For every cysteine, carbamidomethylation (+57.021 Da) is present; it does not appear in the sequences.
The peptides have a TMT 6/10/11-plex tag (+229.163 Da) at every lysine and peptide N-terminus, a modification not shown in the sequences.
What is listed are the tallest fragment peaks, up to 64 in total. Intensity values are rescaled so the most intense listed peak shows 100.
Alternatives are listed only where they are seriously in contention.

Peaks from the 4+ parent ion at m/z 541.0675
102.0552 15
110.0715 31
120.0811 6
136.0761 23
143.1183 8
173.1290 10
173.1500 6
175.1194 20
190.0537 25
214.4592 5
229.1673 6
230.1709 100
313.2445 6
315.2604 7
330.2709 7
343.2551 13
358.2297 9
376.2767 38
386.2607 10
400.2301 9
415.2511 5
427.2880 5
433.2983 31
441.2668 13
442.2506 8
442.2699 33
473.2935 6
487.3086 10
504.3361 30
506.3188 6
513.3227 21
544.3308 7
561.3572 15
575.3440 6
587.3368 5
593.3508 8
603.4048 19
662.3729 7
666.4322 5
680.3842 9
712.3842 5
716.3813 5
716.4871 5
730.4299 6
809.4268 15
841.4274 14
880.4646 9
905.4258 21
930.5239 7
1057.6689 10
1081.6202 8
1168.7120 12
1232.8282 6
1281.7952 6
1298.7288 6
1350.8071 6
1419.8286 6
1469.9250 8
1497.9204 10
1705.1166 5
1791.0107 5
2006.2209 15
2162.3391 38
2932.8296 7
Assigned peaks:
ion	m/z
y1	376.2767
y2	433.2983
y3	561.3572
y6	1168.7120
y7	1281.7952
b1	343.2551
b2	506.3188
b3	593.3508
b4	680.3842
b5	809.4268
b6	880.4646
b8	1350.8071
y3-17	544.3308
b3-18	575.3440
b4-18	662.3729
b9-18	1419.8286
a1	315.2604
imm E	102.0552
imm Y	136.0761
tag ion	230.1709
Proposed peptide: IYSSEAIKSYQGK (0.99)
Modified residues: only the fixed ones | Molecular formula: C90[13C]12H164N19[15N]3O28 | Precursor mass error: +0.5 ppm | Bond coverage: 11 of 12 | Protein's organism: Homo sapiens | Measured neutral mass: 2160.241 Da | Order not fixed by the main ion series: S9-Y10

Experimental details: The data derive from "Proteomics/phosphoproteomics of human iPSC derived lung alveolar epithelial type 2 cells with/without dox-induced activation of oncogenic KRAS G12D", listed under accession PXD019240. The sample comes from Homo sapiens. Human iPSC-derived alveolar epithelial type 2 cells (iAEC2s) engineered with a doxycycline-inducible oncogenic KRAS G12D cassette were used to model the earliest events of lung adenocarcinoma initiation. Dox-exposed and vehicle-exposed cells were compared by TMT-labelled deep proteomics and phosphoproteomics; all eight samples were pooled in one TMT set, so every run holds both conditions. Sample details: strain: iPSC line with NKX2-1 GFP and SFTPC tdTomato reporters; material: iPSC-derived alveolar epithelial type 2 cells; genotype: doxycycline-inducible KRAS G12D in AAVS1; extract: whole proteome; tmt mix: doxycycline vs vehicle. Peptides were produced with trypsin as the protease. Acquisition instrument: Q Exactive HF-X. Fragment m/z values are singly charged equivalents where a charge could be assigned, and as recorded otherwise.